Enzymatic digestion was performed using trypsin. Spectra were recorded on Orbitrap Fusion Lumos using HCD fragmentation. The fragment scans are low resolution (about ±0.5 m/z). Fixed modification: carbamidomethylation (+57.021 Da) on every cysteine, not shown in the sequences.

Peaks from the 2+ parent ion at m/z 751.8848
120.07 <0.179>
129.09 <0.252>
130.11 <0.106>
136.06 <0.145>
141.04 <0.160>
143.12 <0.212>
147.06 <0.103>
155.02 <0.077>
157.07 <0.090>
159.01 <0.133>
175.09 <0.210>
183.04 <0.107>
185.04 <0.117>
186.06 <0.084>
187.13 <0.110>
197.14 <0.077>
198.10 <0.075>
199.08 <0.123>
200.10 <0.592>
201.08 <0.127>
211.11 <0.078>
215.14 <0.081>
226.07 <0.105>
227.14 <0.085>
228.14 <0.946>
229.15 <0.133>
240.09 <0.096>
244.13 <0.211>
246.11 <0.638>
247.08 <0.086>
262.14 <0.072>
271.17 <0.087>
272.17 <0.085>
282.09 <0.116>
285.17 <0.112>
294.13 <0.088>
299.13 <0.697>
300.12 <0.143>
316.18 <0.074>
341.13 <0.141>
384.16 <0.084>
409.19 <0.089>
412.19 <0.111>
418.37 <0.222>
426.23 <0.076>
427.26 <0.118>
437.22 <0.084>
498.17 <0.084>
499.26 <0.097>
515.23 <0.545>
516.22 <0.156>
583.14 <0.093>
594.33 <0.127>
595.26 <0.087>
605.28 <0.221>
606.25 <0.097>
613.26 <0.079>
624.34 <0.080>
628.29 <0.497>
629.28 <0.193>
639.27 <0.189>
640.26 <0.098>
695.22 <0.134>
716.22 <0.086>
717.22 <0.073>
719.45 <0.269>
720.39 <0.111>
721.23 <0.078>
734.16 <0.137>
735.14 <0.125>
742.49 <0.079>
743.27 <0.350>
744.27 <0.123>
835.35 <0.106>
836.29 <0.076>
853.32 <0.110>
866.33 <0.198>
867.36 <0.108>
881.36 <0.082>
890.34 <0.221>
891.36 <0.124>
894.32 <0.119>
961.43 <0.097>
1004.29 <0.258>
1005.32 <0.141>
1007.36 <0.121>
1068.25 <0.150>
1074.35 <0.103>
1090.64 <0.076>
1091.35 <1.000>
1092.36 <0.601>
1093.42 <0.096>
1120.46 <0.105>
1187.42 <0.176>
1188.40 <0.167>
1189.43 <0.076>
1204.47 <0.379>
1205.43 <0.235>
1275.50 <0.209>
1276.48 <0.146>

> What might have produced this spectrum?
NLAISNFDLPGDAR
Confidence in the match: 99%
Could also be: nothing close

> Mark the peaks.
  1091.35 y10
  228.14 b2 or y2-18
  299.13 b3
  246.11 y2
  1092.36 y10 isotope
  200.10 a2
  515.23 y5
  628.29 y6
  1204.47 y11
  743.27 y7
  1004.29 y9
  1205.43 y11 isotope
  890.34 y8
  175.09 y1
  1275.50 y12
  629.28 y6 isotope
  120.07 immonium F
  516.22 y5 isotope
  1276.48 y12 isotope
  1005.32 y9 isotope
  891.36 y8 isotope
  744.27 y7 isotope
  282.09 b3-17
  412.19 b4
  499.26 b5
  157.07 y1-18
  271.17 a3
  384.16 a4
  498.17 y5-17
  613.26 b6
  211.11 b2-17

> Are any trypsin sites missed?
Zero.